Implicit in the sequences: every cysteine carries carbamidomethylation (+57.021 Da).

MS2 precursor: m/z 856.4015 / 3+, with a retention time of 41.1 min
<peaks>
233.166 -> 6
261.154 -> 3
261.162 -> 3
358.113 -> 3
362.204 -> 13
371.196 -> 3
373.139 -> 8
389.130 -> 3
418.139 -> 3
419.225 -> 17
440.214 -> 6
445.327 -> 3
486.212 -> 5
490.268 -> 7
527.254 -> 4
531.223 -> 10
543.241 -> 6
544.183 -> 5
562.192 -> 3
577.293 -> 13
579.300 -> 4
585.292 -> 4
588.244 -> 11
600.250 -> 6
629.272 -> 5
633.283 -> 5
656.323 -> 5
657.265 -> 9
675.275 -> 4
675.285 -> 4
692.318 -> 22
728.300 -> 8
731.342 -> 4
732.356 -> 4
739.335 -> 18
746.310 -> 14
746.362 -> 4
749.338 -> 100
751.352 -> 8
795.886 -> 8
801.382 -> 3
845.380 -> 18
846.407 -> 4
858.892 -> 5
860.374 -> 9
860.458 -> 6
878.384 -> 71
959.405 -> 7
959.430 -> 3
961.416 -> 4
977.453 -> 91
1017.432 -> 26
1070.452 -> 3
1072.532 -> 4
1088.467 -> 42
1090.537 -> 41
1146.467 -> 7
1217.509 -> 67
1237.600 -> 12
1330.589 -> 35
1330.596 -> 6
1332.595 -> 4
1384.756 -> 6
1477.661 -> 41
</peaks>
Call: LADCAGSAVDGAELFIVEGDSAGGSAK (confidence 99%)
Modifications: only the fixed ones
Formula: C107H171N29O42S
Monoisotopic mass: 2566.1857 Da
Precursor mass error: -1.2 ppm
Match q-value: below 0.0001
Protein match: DNA topoisomerase 4 subunit B (parE, O54479)
Position in protein: 466-492
Observed mass: 2566.183 Da
Fragment ions: y9 (749.338), y11 (977.453), y10 (878.384), b13 (1217.509), b12 (1088.467), y12 (1090.537), b15 (1477.661), b11 (1017.432), y8 (692.318), b9 (845.380), y5 (419.225), b8 (746.310), y4 (362.204), y7 (577.293), y13 (1237.600), b6 (588.244), b5 (531.223), b7-H2O (657.265), y10-H2O (860.374), y17-NH3^2 (795.886), b8-H2O (728.300), b14 (1330.596), b7 (675.275), y12-H2O (1072.532), b12-H2O (1070.452), EGDS internal (389.130), ADCA internal (418.139)

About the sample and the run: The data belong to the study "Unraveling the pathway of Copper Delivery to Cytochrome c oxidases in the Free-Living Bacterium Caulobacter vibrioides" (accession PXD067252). The sample under study is from Caulobacter vibrioides NA1000. Recorded for this sample: strain: NA1000; material: whole cells. Protease for the digest: trypsin. Acquisition was done on timsTOF Pro.